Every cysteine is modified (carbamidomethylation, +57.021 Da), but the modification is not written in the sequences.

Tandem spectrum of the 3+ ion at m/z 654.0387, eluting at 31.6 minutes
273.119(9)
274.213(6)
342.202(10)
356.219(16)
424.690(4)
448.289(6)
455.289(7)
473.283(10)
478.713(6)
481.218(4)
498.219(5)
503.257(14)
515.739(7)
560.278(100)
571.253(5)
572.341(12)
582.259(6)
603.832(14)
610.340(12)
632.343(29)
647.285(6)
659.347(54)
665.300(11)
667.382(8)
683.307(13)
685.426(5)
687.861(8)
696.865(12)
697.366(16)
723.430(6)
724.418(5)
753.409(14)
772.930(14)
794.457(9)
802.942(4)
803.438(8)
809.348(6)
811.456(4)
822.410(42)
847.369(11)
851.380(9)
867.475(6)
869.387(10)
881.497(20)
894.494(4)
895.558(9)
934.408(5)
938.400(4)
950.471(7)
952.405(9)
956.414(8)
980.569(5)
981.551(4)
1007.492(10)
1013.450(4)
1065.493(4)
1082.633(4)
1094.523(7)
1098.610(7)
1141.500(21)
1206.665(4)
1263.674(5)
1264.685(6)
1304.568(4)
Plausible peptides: {"ILEVLEGPEVSALHGALGR": "90%"}
Molecular formula: C87H146N24O27; Theoretical neutral mass: 1959.0789 Da; Precursor error: +7.8 ppm; Intensity explained: 32%; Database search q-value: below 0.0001; Taxon: Myxococcus xanthus; Precursor neutral mass: 1959.094 Da; Stretches of unproven order: P8-E9, A16-R19
Assignments: 632.343 (y13 2+), 881.497 (y9), 697.366 (y14 2+ iso1), 356.219 (b3), 772.930 (b15 2+), 753.409 (y15 2+), 603.832 (y12 2+), 696.865 (y14 2+), 610.340 (y6), 342.202 (int. LEV), 473.283 (y5), 794.457 (y8), 687.861 (y14-H2O 2+), 455.289 (b4), 1264.685 (y13 iso1), 723.430 (y7), 867.475 (y17 2+), 1263.674 (y13), 980.569 (y10), 1206.665 (y12), 802.942 (y16 2+)
Further peaks fit a co-eluting peptide: NAHSATTWSGQYVGGAEAR (3+, m/z 654.97): 481.218 (b5), 503.257 (y5), 560.278 (y6), 659.347 (y7), 683.307 (b7), 822.410 (y8), 869.387 (b8), 950.471 (y9), 1007.492 (y10), 1013.450 (b10), 1094.523 (y11), 1141.500 (b11), 1304.568 (b12)

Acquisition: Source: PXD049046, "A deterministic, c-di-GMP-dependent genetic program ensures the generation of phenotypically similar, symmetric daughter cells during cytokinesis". Sample origin: Myxococcus xanthus. Recorded for this sample: material: cells; treatment: biotin 100 µM and cephalexin 35 µg/ml; time: 4 h; medium: 1% CTT liquid medium; extract: streptavidin enrichment of biotinylated proteins, on-bead tryptic digest. Proteolysis was carried out with trypsin. Instrument: Orbitrap Exploris 480; fragmentation: HCD.